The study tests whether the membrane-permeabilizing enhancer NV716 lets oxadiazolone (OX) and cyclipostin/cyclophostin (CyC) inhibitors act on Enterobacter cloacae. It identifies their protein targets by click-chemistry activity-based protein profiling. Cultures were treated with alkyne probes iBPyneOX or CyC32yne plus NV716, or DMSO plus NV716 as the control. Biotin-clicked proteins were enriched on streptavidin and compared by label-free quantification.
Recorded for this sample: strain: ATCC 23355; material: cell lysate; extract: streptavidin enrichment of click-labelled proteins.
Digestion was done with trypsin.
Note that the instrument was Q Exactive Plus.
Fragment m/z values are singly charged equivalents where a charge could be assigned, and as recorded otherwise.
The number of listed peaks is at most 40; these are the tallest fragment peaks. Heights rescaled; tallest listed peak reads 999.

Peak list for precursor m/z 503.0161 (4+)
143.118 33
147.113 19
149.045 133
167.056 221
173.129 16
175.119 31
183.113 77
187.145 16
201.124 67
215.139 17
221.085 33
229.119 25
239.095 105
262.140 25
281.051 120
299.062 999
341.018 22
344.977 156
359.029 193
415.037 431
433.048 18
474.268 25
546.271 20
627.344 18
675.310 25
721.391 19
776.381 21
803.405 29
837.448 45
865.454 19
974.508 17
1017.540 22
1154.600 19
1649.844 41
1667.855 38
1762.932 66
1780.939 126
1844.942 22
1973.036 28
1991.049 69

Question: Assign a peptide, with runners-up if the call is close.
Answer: EVIDRLEHTLKEFHDK
Estimated confidence: confident

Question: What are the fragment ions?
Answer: 147.113 -> y1; 262.140 -> y2; 546.271 -> y4; 675.310 -> y5; 803.405 -> y6; 1017.540 -> y8; 1154.600 -> y9; 1667.855 -> y13; 1780.939 -> y14; 627.344 -> y15+++; 229.119 -> b2; 1649.844 -> y13-H2O; 1762.932 -> y14-H2O; 837.448 -> b7-H2O; 974.508 -> b8-H2O; 865.454 -> b14-H2O++; 1844.942 -> b15-H2O; 201.124 -> a2

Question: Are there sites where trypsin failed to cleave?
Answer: It contains 2, located after R5 and K11.